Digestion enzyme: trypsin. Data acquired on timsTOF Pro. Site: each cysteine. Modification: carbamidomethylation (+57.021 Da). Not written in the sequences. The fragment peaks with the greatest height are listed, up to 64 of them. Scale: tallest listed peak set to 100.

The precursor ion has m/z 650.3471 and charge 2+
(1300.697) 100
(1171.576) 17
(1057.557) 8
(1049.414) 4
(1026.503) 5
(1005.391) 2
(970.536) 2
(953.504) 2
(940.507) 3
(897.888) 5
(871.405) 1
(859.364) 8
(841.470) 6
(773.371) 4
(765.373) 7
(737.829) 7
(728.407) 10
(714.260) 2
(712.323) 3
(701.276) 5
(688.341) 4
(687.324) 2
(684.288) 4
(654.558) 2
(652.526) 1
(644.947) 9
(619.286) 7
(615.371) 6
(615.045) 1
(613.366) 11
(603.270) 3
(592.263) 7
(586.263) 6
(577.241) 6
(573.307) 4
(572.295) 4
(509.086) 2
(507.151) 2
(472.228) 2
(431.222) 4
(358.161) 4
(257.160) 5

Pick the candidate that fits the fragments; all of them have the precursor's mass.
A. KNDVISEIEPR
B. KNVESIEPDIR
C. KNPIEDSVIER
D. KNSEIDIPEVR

Select D (KNSEIDIPEVR). Per candidate, the matched b and y ions number 2 for A, 2 for B, 2 for C and 9 for D.

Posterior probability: 99%
Identified fragments:
257.160  y2-NH3
358.161  int(EID)
572.295  b5
613.366  y5
687.324  b6
728.407  y6
841.470  y7
953.504  y8-NH3
970.536  y8
1026.503  b9
1057.557  y9
1171.576  y10